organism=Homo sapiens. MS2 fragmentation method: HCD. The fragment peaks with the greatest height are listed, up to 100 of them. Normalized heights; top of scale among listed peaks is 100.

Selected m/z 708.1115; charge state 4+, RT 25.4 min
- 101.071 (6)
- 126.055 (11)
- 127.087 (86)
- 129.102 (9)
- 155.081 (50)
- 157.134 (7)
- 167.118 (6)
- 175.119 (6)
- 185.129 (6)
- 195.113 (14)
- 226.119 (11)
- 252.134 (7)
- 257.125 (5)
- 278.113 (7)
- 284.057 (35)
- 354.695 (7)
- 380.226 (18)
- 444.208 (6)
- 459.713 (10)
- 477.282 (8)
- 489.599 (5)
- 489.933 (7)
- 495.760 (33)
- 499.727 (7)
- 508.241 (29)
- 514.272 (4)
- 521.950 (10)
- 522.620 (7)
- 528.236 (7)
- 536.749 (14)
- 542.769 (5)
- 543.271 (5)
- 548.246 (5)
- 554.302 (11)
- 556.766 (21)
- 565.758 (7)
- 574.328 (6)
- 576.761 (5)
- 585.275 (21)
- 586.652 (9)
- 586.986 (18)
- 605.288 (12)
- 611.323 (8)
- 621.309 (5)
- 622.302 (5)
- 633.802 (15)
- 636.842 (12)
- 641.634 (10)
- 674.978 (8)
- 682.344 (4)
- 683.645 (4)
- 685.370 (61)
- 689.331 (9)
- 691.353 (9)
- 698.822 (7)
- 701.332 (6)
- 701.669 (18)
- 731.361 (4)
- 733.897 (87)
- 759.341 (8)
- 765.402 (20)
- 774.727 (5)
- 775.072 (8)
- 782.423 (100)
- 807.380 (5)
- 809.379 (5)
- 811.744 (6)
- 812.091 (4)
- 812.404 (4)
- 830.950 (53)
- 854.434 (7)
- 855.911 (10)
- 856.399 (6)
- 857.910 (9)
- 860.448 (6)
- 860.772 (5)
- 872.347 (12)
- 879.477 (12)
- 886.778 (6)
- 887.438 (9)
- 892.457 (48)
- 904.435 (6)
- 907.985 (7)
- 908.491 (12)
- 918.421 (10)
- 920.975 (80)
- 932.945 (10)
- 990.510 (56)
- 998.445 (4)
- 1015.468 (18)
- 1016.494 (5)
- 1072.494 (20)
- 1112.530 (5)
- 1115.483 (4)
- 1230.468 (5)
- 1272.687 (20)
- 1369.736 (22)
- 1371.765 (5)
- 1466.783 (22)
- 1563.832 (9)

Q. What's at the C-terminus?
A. Arginine, symbol R.

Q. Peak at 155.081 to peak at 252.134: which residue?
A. Difference 97.053, in line with proline (P) (residue mass 97.053).

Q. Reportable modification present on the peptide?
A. No, none.

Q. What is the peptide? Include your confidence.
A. GPPQQGGHQQGPPPPPPGKPQGPPPQGGR (confidence 0.99)

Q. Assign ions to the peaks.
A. 101.071 immonium Q, 127.087 a2, 155.081 b2, 167.118 internal PP-CO, 175.119 y1, 195.113 internal PP, 226.119 internal PQ, 252.134 b3, 257.125 internal QQ, 354.695 y7++, 380.226 internal PPGK, 444.208 b9++, 477.282 internal PPPGK, 489.599 y15+++, 489.933 y15+++ 13C, 495.760 y10++, 499.727 b10-NH3++, 508.241 b10++, 514.272 y5, 521.950 y16+++, 528.236 b11-NH3++, 536.749 b11++, 548.246 b6-NH3, 554.302 y17+++, 576.761 b12-NH3++, 585.275 b12++, 586.652 y18+++, 586.986 y18+++ 13C, 611.323 y6, 622.302 b7, 633.802 b13++, 636.842 y13++, 685.370 y14++, 691.353 y7-NH3, 733.897 y15++, 765.402 y8, 774.727 y24+++, 782.423 y16++, 830.950 y17++, 879.477 y18++, 892.457 y27+++, 907.985 y19++, 908.491 y19++ 13C, 990.510 y10, 998.445 b10-NH3, 1015.468 b10, 1072.494 b11, 1272.687 y13, 1369.736 y14, 1466.783 y15, 1563.832 y16

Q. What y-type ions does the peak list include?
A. y1, y5, y6, y7, y8, y10, y13, y14, y15, y16, y17, y18, y19, y24 and y27.

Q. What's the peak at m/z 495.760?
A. The signal at m/z 495.760 corresponds to y10++, namely the last 10 residues (PQGPPPQGGR), charge 2+.